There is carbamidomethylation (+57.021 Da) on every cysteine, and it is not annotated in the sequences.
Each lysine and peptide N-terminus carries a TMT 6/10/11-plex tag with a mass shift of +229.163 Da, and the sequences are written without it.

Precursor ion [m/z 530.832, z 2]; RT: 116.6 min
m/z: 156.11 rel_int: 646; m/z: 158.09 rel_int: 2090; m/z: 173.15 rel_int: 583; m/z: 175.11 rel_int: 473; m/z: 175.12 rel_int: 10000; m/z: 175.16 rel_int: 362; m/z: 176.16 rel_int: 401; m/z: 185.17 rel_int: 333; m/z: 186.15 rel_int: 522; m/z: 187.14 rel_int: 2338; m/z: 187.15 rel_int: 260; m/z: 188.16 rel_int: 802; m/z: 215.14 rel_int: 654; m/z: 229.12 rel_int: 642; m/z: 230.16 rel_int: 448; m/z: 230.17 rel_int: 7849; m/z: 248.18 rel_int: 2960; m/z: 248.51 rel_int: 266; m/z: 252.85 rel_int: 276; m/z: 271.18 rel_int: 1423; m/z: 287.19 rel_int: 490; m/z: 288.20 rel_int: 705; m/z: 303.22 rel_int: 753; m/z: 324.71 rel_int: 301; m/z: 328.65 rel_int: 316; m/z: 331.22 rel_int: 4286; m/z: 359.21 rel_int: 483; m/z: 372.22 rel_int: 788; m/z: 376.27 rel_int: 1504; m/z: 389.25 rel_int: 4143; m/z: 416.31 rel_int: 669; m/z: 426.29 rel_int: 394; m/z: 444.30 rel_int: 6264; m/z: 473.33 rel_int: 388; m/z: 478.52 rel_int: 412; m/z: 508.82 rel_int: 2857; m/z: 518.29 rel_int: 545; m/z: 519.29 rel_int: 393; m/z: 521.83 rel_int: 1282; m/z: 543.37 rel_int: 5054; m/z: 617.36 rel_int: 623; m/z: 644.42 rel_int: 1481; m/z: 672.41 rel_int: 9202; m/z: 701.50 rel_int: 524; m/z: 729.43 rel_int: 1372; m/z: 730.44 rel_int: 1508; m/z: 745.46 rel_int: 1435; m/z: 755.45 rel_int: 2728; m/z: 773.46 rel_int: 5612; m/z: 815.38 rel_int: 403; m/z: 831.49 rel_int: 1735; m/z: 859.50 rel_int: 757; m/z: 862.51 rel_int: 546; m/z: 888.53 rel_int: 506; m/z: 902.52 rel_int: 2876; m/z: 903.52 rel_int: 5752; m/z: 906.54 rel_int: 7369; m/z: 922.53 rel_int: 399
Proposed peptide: TIVETIR (confidence 0.50); TLVETIR (confidence 0.50)
The I/L forms fit the peaks equally well.
Neutral mass: 1059.649 Da
Fragment annotation under the best match: 158.09 y1-NH3, 175.12 y1, 187.14 TI-CO internal, 215.14 TI internal, 229.12 VE internal, 230.17 whole tag, 271.18 y2-NH3, 288.20 y2, 303.22 a1, 331.22 b1, 372.22 y3-NH3, 389.25 y3, 416.31 a2, 426.29 b2-H2O, 444.30 b2, 518.29 y4, 521.83 parent-H2O^2, 543.37 b3, 617.36 y5, 644.42 a4, 672.41 b4, 730.44 y6, 745.46 a5, 755.45 b5-H2O, 773.46 b5

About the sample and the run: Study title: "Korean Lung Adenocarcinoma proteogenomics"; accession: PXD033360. Source organism: Homo sapiens. Protein cleavage by trypsin. MS instrument: Q Exactive | fragmentation: HCD.